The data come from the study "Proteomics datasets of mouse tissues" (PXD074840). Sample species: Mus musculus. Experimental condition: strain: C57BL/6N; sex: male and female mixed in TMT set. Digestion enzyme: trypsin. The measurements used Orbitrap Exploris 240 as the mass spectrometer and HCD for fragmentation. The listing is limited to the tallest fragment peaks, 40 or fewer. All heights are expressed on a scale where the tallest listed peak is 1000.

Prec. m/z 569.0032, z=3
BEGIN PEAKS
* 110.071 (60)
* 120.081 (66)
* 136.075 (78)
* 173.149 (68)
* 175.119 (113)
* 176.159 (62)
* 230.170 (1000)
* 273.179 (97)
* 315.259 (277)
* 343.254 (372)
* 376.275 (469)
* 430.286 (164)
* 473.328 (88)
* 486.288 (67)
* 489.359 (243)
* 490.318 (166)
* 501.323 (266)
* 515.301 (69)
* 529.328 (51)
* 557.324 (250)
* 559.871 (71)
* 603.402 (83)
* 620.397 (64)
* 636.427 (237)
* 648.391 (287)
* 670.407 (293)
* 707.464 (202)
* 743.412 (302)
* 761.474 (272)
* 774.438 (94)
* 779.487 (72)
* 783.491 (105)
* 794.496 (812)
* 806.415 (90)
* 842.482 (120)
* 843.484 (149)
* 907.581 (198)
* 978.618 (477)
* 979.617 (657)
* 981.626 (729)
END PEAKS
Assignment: [+229.1629]-GAAGALLVYDITRR - 90%
Modified residues: a TMT 6/10/11-plex tag on the N-terminus
Intensity explained: 23%
Neutral mass: 1703.988 Da
Marked peaks: y1 175.119, y4++ 273.179, b4 486.288, b5 557.324, b6 670.407, b7 783.491, y6-NH3 806.415, a5 529.328, imm. Y 136.075, whole tag 230.170